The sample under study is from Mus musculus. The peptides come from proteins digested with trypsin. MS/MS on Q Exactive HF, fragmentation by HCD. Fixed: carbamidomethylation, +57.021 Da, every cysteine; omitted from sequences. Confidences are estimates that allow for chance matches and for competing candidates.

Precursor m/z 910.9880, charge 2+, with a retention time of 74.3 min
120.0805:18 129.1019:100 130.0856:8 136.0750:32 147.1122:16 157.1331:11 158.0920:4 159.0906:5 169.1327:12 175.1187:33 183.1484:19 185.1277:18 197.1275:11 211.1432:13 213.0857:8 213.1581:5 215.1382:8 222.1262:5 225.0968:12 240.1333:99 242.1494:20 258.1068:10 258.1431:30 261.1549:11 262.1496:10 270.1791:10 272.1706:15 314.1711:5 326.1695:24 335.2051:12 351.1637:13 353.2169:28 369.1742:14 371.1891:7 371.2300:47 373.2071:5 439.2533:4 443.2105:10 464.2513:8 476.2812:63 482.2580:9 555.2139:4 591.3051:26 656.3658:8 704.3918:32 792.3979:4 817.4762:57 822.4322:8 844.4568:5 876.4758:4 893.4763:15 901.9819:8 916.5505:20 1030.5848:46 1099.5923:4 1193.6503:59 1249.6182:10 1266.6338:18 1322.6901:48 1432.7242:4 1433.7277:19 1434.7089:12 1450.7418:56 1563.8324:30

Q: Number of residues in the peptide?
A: Residue count: 15.

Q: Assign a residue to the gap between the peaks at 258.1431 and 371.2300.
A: The gap equals 113.0869 and corresponds to leucine or isoleucine (L/I), which has a residue mass of 113.0841.

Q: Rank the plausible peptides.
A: EKIQEYNVLLDTLSR
Confidence: confident, 99%

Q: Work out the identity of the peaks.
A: {"Y immonium": 136.0750, "y1-NH3": 158.0920, "y1": 175.1187, "int(TL-H2O)": 197.1275, "int(VL)": 213.1581, "int(TL)": 215.1382, "b2-H2O": 240.1333, "int(IQ)": 242.1494, "int(QE)": 258.1068, "b2": 258.1431, "y2": 262.1496, "b3-H2O": 353.2169, "int(IQE)": 371.1891, "b3": 371.2300, "y4": 476.2812, "b4-NH3": 482.2580, "y5": 591.3051, "y6": 704.3918, "y7": 817.4762, "parent-H2O++": 901.9819, "y8": 916.5505, "y9": 1030.5848, "y10": 1193.6503, "y11": 1322.6901, "y12-H2O": 1432.7242, "y12-NH3": 1433.7277, "y12": 1450.7418, "y13": 1563.8324}

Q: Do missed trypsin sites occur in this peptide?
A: 1, after K2.

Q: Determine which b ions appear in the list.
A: b2 and b3.

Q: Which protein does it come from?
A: Alpha-2-macroglobulin receptor-associated protein (Lrpap1, P55302), residues 184 to 198.